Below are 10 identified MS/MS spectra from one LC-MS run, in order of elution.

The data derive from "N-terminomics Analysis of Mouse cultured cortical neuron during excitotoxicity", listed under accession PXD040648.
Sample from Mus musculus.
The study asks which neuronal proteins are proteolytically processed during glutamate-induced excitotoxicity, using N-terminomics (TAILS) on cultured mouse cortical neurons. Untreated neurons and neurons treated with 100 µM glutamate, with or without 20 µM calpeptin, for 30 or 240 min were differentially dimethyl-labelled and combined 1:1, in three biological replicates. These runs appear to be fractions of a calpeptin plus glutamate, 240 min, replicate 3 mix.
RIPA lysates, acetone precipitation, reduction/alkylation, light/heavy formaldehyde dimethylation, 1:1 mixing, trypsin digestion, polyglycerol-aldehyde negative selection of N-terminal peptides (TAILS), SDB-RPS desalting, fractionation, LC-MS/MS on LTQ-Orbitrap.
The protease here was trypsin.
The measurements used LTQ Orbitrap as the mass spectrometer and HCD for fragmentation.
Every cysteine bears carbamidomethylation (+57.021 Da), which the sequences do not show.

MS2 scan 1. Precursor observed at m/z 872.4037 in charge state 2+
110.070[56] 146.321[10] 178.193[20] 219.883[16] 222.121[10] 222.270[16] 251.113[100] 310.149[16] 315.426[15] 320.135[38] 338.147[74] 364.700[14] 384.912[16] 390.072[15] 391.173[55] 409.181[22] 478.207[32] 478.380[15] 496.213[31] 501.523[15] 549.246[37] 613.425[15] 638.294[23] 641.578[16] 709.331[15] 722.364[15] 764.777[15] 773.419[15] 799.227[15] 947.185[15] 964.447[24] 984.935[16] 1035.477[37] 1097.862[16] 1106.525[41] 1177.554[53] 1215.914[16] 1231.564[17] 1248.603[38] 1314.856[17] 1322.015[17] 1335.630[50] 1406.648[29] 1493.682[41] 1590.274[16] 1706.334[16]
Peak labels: imm H (110.070), b2+ (251.113), a3+ (310.149), b3-H2O+ (320.135), b3+ (338.147), b4-H2O+ (391.173), b4+ (409.181), b5-H2O+ (478.207), b5+ (496.213), b6-H2O+ (549.246), b7+ (638.294), b8+ (709.331), y10+ (964.447), y11+ (1035.477), y12+ (1106.525), y13+ (1177.554), y14-NH3+ (1231.564), y14+ (1248.603), y15+ (1335.630), y16+ (1406.648), y17+ (1493.682)
Peptide candidates:
1. [Acetyl]-AHSASAAAAASSNSAQSGR (probable, 90%)
Molecular formula: C67H110N26O29
Calculated mass: 1742.7932 Da
Protein match: AT-rich interactive domain-containing protein 1B (Arid1b, E9Q4N7)
Protein's organism: Mus musculus
Measured neutral mass: 1742.793 Da

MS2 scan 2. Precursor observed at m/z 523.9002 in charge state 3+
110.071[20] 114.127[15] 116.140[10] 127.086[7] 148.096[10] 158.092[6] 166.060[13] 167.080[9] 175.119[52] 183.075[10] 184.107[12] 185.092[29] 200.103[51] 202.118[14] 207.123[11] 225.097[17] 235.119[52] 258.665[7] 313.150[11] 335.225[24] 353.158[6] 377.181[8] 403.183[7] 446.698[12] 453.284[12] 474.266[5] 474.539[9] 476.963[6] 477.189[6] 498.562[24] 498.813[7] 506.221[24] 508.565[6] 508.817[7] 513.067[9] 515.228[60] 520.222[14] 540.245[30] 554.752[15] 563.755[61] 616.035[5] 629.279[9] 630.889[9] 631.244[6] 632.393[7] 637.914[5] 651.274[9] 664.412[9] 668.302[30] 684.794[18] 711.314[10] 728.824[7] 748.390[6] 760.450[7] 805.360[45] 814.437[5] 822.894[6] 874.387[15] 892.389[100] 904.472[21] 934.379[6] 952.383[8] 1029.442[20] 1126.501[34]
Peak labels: imm H (110.071), y1-NH3+ (158.092), b2-H2O+ (167.080), y1+ (175.119), b2+ (185.092), internal AQ (200.103), internal PH-CO (207.123), internal HS (225.097), internal PH (235.119), b3+ (313.150), internal SHQ (353.158), y3+ (377.181), y6++ (403.183), y7++ (446.698), y8-H2O++ (506.221), y8++ (515.228), y4+ (540.245), y9-H2O++ (554.752), y9++ (563.755), y10++ (629.279), y5-NH3+ (651.274), y5+ (668.302), y11-NH3++ (684.794), y12++ (728.824), y6+ (805.360), y7-H2O+ (874.387), y7+ (892.389), y8+ (1029.442), y9+ (1126.501)
Peptide candidates:
1. [Acetyl]-AAQMPHSHQYSDR (confident, 99%)
Molecular formula: C65H96N22O22S
Calculated mass: 1568.6790 Da
Protein match: Dual specificity tyrosine-phosphorylation-regulated kinase 1A (Dyrk1a, Q61214)
Protein's organism: Mus musculus
Measured neutral mass: 1568.679 Da

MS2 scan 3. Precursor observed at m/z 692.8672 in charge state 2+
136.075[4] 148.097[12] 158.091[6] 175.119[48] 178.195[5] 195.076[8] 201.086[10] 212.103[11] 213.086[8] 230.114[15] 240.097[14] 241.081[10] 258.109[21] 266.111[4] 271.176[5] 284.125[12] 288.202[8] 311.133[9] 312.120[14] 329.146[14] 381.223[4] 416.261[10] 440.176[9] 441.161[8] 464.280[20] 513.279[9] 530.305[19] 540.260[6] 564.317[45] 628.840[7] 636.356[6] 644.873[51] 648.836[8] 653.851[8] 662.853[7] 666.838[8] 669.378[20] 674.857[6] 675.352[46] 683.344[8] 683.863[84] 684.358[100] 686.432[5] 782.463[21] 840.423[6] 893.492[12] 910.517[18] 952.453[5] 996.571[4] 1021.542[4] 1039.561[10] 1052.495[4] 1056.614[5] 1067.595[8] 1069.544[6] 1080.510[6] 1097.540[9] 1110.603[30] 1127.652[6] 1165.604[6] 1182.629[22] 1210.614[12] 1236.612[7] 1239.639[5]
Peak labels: y1-NH3+ (158.091), y1+ (175.119), internal EA (201.086), a2+ (230.114), b2-H2O+ (240.097), b2-NH3+ (241.081), b2+ (258.109), y2-NH3+ (271.176), y2+ (288.202), b3-H2O+ (311.133), b3-NH3+ (312.120), b3+ (329.146), y3+ (416.261), b4-H2O+ (440.176), b4-NH3+ (441.161), y7++ (464.280), y4-NH3+ (513.279), y4+ (530.305), b9-H2O++ (540.260), y9++ (564.317), y10++ (628.840), y5-NH3+ (669.378), prec-H2O++ (683.863), prec-NH3++ (684.358), y6-NH3+ (782.463), y7-NH3+ (910.517), b8-NH3+ (952.453), y8-NH3+ (1039.561), a9+ (1069.544), b9-NH3+ (1080.510), b9+ (1097.540), y9-NH3+ (1110.603), a10+ (1182.629), b10+ (1210.614), y10-NH3+ (1239.639)
Peptide candidates:
1. QEAEQLRNQIR (confident, 99%)
Molecular formula: C56H97N21O20
Calculated mass: 1383.7219 Da
Protein match: Guanine nucleotide-binding protein G(I)/G(S)/G(T) subunit beta-2 (Gnb2, P62880)
Protein's organism: Mus musculus
Measured neutral mass: 1383.720 Da

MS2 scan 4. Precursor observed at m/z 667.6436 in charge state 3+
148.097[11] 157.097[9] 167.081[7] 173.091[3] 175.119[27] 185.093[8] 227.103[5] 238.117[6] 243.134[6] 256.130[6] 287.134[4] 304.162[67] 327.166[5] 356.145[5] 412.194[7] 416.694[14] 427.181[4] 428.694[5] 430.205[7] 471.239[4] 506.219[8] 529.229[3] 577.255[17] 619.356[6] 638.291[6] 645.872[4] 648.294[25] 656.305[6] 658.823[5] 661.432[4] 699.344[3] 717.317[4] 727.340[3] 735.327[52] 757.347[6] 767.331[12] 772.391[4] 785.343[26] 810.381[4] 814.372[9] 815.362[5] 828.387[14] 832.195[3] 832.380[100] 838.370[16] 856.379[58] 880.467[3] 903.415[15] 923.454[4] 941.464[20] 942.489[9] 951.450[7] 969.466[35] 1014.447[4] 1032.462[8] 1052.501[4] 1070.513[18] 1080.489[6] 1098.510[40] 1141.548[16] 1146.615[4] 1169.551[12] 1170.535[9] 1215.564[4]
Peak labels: internal PS-CO (157.097), internal PS-H2O (167.081), y1+ (175.119), internal PS (185.093), internal PE (227.103), internal APS-H2O (238.117), internal LE (243.134), internal APS (256.130), y2-NH3+ (287.134), y2+ (304.162), internal APSA (327.166), internal PEE (356.145), b4-H2O+ (412.194), y8++ (416.694), internal PEEA (427.181), b8++ (428.694), b4+ (430.205), y4+ (506.219), internal PSAASD (529.229), y5+ (577.255), b6-H2O+ (638.291), y6+ (648.294), b6+ (656.305), y7-H2O+ (717.317), y7+ (735.327), a7+ (757.347), b7-H2O+ (767.331), b7+ (785.343), y8-H2O+ (814.372), a8+ (828.387), y8+ (832.380), b8-H2O+ (838.370), b8+ (856.379), y9+ (903.415), a9+ (941.464), b9-H2O+ (951.450), b9+ (969.466), y10-H2O+ (1014.447), y10+ (1032.462), a10+ (1070.513), b10-H2O+ (1080.489), b10+ (1098.510), a11+ (1141.548), b11+ (1169.551)
Peptide candidates:
1. EGSRPEEALEAPSAASDER (confident, 99%)
Molecular formula: C80H129N25O35
Calculated mass: 1999.9083 Da
Measured neutral mass: 1999.909 Da

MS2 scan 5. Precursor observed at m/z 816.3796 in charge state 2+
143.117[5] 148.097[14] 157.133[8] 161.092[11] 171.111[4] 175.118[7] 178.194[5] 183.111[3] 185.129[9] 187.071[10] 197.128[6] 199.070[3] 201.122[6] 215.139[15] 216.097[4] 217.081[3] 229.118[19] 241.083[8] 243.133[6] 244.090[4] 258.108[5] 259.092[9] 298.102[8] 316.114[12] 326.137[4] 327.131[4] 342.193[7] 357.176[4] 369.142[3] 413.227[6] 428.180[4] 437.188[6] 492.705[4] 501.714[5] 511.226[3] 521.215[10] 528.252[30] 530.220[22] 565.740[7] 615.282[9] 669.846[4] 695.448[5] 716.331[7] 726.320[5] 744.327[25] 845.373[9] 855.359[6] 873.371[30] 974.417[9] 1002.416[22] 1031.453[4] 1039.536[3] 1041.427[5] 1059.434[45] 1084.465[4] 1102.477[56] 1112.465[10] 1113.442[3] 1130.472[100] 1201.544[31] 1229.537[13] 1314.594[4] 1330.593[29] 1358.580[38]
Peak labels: internal AV-CO (143.117), internal LA-CO (157.133), y2+ (161.092), internal AV (171.111), internal LA (185.129), internal AD (187.071), internal SE-H2O (199.070), internal VE-CO (201.122), internal EL-CO (215.139), internal SE (217.081), internal VE (229.118), internal EE-H2O (241.083), internal EL (243.133), internal EGA (258.108), internal EE (259.092), internal EEG-H2O (298.102), internal EEG (316.114), b3+ (342.193), internal EGAV (357.176), b4+ (413.227), b8-H2O++ (428.180), b8++ (437.188), b9-H2O++ (492.705), b9++ (501.714), b5-NH3+ (511.226), b10-H2O++ (521.215), b5+ (528.252), b10++ (530.220), b11++ (565.740), b6+ (615.282), a7+ (716.331), b7-H2O+ (726.320), b7+ (744.327), a8+ (845.373), b8-H2O+ (855.359), b8+ (873.371), a9+ (974.417), b9+ (1002.416), b10-H2O+ (1041.427), b10+ (1059.434), a11+ (1102.477), b11-H2O+ (1112.465), b11-NH3+ (1113.442), b11+ (1130.472), a12+ (1201.544), b12+ (1229.537), a13+ (1330.593), b13+ (1358.580)
Peptide candidates:
1. ANRADSEEEGAVELAA (confident, 99%)
Molecular formula: C65H106N20O29
Calculated mass: 1630.7435 Da
Protein match: Cytoplasmic dynein 1 intermediate chain 1 (Dync1i1, O88485)
Protein's organism: Mus musculus
Measured neutral mass: 1630.745 Da

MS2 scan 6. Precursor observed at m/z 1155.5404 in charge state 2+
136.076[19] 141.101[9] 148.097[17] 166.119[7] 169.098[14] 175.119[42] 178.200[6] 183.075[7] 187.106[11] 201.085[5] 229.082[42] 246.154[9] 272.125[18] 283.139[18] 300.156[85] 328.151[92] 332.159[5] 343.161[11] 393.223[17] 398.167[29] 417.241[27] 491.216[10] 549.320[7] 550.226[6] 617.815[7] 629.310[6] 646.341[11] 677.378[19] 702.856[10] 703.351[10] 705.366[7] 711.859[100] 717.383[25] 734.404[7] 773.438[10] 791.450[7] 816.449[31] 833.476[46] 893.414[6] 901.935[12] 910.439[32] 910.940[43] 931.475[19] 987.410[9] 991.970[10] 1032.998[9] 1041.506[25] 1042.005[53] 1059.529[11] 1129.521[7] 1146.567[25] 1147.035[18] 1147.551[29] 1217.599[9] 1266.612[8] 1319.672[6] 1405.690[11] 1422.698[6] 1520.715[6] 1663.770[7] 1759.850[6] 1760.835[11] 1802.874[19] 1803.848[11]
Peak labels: imm Y (136.076), internal PA-CO (141.101), internal PA (169.098), y1+ (175.119), a2+ (201.085), b2+ (229.082), y2+ (246.154), internal PAN (283.139), a3+ (300.156), b3+ (328.151), internal YPA (332.159), internal QDV (343.161), y3+ (393.223), internal PAND (398.167), b4+ (491.216), y4+ (549.320), y11++ (617.815), y5-NH3+ (646.341), y13-H2O++ (702.856), y13-NH3++ (703.351), y13++ (711.859), y6-NH3+ (717.383), y6+ (734.404), y7-NH3+ (816.449), y7+ (833.476), y17-NH3++ (901.935), y17++ (910.439), y17++ M+1 (910.940), y8-NH3+ (931.475), y18++ (991.970), y19-NH3++ (1032.998), y19++ (1041.506), y19++ M+1 (1042.005), y9-NH3+ (1059.529), y10-NH3+ (1146.567), prec-NH3++ (1147.035), y11-NH3+ (1217.599), y13-NH3+ (1405.690), y13+ (1422.698), y14-NH3+ (1520.715)
Peptide candidates:
1. [Acetyl]-ADVYPANDSTASQDVANRFAR (confident, 99%)
Molecular formula: C97H148N30O36
Calculated mass: 2309.0673 Da
Measured neutral mass: 2309.066 Da

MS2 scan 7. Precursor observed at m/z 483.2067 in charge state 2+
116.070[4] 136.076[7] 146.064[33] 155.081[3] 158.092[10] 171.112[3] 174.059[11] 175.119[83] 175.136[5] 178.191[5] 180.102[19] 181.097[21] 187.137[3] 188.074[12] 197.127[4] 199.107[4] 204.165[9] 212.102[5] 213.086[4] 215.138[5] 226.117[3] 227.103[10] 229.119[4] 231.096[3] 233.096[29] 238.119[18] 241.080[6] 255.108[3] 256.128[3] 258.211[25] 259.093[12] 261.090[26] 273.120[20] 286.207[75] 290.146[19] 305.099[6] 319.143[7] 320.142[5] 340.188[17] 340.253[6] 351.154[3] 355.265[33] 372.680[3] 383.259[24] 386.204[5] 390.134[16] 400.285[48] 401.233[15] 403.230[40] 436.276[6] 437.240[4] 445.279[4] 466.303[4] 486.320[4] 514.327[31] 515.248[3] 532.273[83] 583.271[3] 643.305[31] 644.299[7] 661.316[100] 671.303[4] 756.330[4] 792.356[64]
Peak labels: a1+ (146.064), y1-NH3+ (158.092), b1+ (174.059), y1+ (175.119), internal ID (229.119), internal EE-CO (231.096), internal ME-CO (233.096), internal EE-H2O (241.080), internal EE (259.093), internal ME (261.090), y2-NH3+ (273.120), y2+ (290.146), b2+ (305.099), y3-NH3+ (386.204), internal MEE (390.134), y3+ (403.230), y4-NH3+ (515.248), y4+ (532.273), y5-H2O+ (643.305), y5+ (661.316), y6+ (792.356)
Peptide candidates:
1. [Acetyl]-MMEEIDR (confident, 99%)
Molecular formula: C38H64N10O15S2
Calculated mass: 964.3994 Da
Measured neutral mass: 964.399 Da

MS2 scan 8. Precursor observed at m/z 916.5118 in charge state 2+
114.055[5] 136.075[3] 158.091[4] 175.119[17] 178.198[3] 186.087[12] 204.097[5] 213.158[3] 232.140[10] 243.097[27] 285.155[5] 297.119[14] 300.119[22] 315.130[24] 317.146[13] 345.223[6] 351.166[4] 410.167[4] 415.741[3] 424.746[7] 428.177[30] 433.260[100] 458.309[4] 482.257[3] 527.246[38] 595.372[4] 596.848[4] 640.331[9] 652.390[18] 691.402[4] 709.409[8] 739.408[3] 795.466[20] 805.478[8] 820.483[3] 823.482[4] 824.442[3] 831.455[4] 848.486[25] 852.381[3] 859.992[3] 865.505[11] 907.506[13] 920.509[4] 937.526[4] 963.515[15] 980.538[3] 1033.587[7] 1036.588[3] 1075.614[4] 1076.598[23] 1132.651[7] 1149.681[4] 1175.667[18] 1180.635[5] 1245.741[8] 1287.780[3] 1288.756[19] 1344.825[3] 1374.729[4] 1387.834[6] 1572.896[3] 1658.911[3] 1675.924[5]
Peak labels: b1+ (114.055), y1-NH3+ (158.091), y1+ (175.119), internal GQ (186.087), internal VL (213.158), y2+ (232.140), b2+ (243.097), internal GQV (285.155), internal EGQ-H2O (297.119), b3+ (300.119), internal EGQ (315.130), y3+ (345.223), b4-H2O+ (410.167), y8-NH3++ (424.746), b4+ (428.177), y8++ (433.260), y4+ (458.309), y9-NH3++ (482.257), b5+ (527.246), y5+ (595.372), y11++ (596.848), b6+ (640.331), y6+ (652.390), b7+ (739.408), y15++ (795.466), y8-NH3+ (848.486), y16++ (859.992), y8+ (865.505), prec-H2O++ (907.506), y9-NH3+ (963.515), y9+ (980.538), y10-H2O+ (1075.614), y10-NH3+ (1076.598), y11-NH3+ (1175.667), b11+ (1180.635), y12-H2O+ (1287.780), y12-NH3+ (1288.756), b13+ (1374.729), y15-NH3+ (1572.896)
Peptide candidates:
1. [Acetyl]-AEGQVLVLDGRGHLLGR (confident, 99%)
Molecular formula: C79H134N26O24
Calculated mass: 1831.0064 Da
Protein match: Large ribosomal subunit protein uL13 (Rpl13a, P19253)
Protein's organism: Mus musculus
Measured neutral mass: 1831.009 Da

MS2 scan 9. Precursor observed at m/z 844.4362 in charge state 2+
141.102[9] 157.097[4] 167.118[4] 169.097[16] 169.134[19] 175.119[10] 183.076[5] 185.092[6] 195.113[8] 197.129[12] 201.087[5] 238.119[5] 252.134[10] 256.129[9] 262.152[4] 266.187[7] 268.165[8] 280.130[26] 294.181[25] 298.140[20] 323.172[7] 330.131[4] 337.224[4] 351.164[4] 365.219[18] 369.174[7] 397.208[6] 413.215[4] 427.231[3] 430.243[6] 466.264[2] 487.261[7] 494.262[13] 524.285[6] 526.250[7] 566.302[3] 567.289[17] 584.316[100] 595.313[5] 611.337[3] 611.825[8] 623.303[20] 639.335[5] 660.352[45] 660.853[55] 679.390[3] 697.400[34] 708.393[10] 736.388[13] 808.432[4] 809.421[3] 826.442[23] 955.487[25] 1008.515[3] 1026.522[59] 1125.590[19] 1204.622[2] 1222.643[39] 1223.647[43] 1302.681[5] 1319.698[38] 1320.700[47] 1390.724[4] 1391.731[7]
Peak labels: internal PA-CO (141.102), internal SP-CO (157.097), internal PP-CO (167.118), internal PA (169.097), internal PV-CO (169.134), y1+ (175.119), b2-H2O+ (183.076), internal SP (185.092), internal PP (195.113), internal PV (197.129), b2+ (201.087), internal SPA-H2O (238.119), internal PGP (252.134), internal SPA (256.129), y2+ (262.152), internal PVA (268.165), b3-H2O+ (280.130), internal PPV (294.181), b3+ (298.140), internal PGPA (323.172), internal AEE (330.131), b4-H2O+ (351.164), internal APPV (365.219), b4+ (369.174), internal PVAE (397.208), y4-NH3+ (413.215), y4+ (430.243), y5+ (487.261), internal PPVAE (494.262), internal PVAEE (526.250), y6-H2O+ (566.302), y6-NH3+ (567.289), y6+ (584.316), y12++ (611.825), internal PPVAEE (623.303), internal PVAEEL (639.335), y13++ (660.352), y13++ M+1 (660.853), y7-H2O+ (679.390), y7+ (697.400), y8-H2O+ (808.432), y8-NH3+ (809.421), y8+ (826.442), y9+ (955.487), y10-H2O+ (1008.515), y10+ (1026.522), y11+ (1125.590), y12-H2O+ (1204.622), y12+ (1222.643), y12+ M+1 (1223.647), y13-NH3+ (1302.681), y13+ (1319.698), y13+ M+1 (1320.700), y14+ (1390.724)
Peptide candidates:
1. [Acetyl]-ASPAPPVAEELPGPASR (confident, 99%)
Molecular formula: C74H118N20O25
Calculated mass: 1686.8577 Da
Protein match: G-protein-signaling modulator 1 (Gpsm1, Q6IR34)
Protein's organism: Mus musculus
Measured neutral mass: 1686.858 Da

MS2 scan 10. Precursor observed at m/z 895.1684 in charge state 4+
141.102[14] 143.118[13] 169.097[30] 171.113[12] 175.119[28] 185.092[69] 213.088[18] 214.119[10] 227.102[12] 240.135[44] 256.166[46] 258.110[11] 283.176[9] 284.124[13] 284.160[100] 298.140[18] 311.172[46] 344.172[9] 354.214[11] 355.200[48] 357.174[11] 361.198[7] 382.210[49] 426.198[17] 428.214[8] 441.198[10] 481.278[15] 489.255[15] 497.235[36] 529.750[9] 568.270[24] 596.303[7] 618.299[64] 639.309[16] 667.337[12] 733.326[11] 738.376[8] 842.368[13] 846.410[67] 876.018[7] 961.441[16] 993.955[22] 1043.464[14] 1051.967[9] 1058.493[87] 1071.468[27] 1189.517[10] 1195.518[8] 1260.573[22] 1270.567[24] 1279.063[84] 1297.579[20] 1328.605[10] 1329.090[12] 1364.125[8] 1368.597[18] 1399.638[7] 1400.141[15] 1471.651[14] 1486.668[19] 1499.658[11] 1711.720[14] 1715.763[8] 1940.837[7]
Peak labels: internal PA-CO (141.102), internal AV-CO (143.118), internal PA (169.097), internal AV (171.113), y1+ (175.119), b2+ (185.092), internal DP (213.088), internal AAA (214.119), internal PE (227.102), internal PAA (240.135), a3+ (256.166), internal EQ (258.110), internal ADP (284.124), b3+ (284.160), internal PEA (298.140), internal PAAA (311.172), y2-NH3+ (344.172), b4+ (355.200), internal VAAD (357.174), y2+ (361.198), internal PAAAA (382.210), internal QPEA (426.198), internal PDLD (441.198), internal PAAAAV (481.278), y3+ (489.255), y8++ (529.750), y4+ (618.299), y5+ (733.326), y6+ (846.410), y7+ (961.441), y16++ (993.955), y8+ (1058.493), y9+ (1189.517), y10+ (1260.573), y22-NH3++ (1270.567), y22++ (1279.063), y23++ (1328.605), y24++ (1364.125), y25++ (1399.638), y25++ M+1 (1400.141), y12+ (1486.668), y14+ (1715.763)
Peptide candidates:
1. [Acetyl]-AAVAADPAAAAVPASAEDRDTQPEAMPDLDEQWR (confident, 99%)
Molecular formula: C151H233N43O56S
Calculated mass: 3576.6427 Da
Protein match: Ubiquitin carboxyl-terminal hydrolase 11 (Usp11, Q99K46)
Protein's organism: Mus musculus
Measured neutral mass: 3576.644 Da